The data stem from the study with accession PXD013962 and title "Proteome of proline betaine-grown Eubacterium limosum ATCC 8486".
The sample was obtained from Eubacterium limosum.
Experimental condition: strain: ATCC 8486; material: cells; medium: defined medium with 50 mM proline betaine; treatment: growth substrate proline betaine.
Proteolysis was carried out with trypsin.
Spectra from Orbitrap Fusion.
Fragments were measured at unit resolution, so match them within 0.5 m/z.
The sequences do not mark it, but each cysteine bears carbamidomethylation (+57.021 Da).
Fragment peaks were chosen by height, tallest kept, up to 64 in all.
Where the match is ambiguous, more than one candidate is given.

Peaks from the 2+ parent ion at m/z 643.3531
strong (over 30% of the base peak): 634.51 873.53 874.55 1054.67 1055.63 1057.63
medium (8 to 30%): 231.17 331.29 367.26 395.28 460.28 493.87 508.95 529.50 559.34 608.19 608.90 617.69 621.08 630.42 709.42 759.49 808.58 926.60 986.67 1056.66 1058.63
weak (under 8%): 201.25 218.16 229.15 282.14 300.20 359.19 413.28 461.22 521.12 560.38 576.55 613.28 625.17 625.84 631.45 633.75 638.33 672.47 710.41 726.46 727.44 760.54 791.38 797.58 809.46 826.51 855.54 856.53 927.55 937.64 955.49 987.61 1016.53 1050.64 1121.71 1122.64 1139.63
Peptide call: EVAINEAVELAK
Reliability: 0.99
Molecular formula: C56H96N14O20 | Theoretical neutral mass: 1284.6925 Da | Mass error: -0.7 ppm | Bond coverage: 9 of 11 | Protein's organism: Eubacterium limosum | Neutral mass: 1284.692 Da | Order not fixed by the main ion series: E1-V2, A11-K12
Ions assigned: 218.16 y2 | 331.29 y3 | 460.28 y4 | 559.34 y5 | 630.42 y6 | 759.49 y7 | 873.53 y8 | 986.67 y9 | 493.87 y9++ | 1057.63 y10 | 529.50 y10++ | 229.15 b2 | 300.20 b3 | 413.28 b4 | 727.44 b7 | 826.51 b8 | 955.49 b9 | 855.54 y8-H2O | 856.53 y8-NH3 | 282.14 b3-H2O | 395.28 b4-H2O | 638.33 b6-H2O | 709.42 b7-H2O | 808.58 b8-H2O | 937.64 b9-H2O | 1050.64 b10-H2O | 1121.71 b11-H2O | 634.51 p-H2O++ | 461.22 y4 iso1 | 560.38 y5 iso1 | 631.45 y6 iso1 | 760.54 y7 iso1 | 874.55 y8 iso1 | 987.61 y9 iso1 | 1058.63 y10 iso1